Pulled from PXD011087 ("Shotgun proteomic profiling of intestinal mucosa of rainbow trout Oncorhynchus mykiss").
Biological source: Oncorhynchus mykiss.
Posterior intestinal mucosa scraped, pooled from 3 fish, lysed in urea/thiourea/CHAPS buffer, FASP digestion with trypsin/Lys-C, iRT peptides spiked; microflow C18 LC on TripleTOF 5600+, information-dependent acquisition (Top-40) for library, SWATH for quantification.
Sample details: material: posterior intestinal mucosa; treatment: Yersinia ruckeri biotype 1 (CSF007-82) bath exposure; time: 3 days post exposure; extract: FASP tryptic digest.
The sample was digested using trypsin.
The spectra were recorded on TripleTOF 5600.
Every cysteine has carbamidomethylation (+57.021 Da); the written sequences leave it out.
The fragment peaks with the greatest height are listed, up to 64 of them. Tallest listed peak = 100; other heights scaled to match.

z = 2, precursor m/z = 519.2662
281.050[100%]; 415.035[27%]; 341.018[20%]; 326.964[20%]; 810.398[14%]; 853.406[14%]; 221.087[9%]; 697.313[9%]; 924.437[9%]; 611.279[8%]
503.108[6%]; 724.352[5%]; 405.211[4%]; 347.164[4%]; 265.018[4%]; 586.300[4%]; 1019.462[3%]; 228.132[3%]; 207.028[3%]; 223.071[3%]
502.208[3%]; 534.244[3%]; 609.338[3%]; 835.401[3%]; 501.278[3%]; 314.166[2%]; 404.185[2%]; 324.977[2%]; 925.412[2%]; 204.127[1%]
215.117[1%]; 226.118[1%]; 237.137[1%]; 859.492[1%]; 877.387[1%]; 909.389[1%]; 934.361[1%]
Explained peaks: b3 314.166 | y3 347.164 | y5 611.279 | y6 724.352 | y7-H2O 835.401 | y7 853.406 | y8 924.437
Possible sequences: {"LAELTYGDR": "very likely, 90%"}
Mods: none; Elemental formula: C45H72N12O16; Calculated mass: 1036.5189 Da; Mass error: -1.0 ppm; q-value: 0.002; Order not fixed by the main ion series: T5-Y6, G7-R9